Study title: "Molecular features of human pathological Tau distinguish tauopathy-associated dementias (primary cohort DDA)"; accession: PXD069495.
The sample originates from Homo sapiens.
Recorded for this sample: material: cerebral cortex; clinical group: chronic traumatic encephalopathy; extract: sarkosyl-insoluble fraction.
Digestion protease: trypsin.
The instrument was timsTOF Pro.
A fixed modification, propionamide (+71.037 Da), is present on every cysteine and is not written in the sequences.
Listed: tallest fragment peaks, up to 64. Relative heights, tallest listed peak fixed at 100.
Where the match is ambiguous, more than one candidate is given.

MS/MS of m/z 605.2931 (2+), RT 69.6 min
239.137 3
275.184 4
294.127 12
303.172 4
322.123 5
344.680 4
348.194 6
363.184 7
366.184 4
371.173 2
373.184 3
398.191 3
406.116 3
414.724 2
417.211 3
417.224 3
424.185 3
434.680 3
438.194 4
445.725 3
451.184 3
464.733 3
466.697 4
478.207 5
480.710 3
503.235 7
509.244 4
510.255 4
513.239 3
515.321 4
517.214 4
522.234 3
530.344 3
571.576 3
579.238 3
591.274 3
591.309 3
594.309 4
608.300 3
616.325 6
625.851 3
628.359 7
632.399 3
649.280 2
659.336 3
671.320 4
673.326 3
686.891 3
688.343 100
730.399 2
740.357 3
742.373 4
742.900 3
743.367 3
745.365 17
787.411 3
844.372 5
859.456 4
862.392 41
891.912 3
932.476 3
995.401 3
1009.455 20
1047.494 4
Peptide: SLFCPLDMGR
How sure: 0.99
Calculated monoisotopic mass: 1208.5682 Da | Error: +2.8 ppm | Share of listed intensity explained: 53% | Bond coverage: 5 of 9 | Neutral mass: 1208.572 Da
Assignments:
| m/z | ion |
|---|---|
| 363.184 | y3 |
| 478.207 | y4 |
| 688.343 | y6 |
| 344.680 | y6^2 |
| 862.392 | y7 |
| 1009.455 | y8 |
| 348.194 | b3 |
| 522.234 | b4 |
| 671.320 | y6-NH3 |
| 844.372 | y7-H2O |
| 294.127 | FC-CO internal |
| 322.123 | FC internal |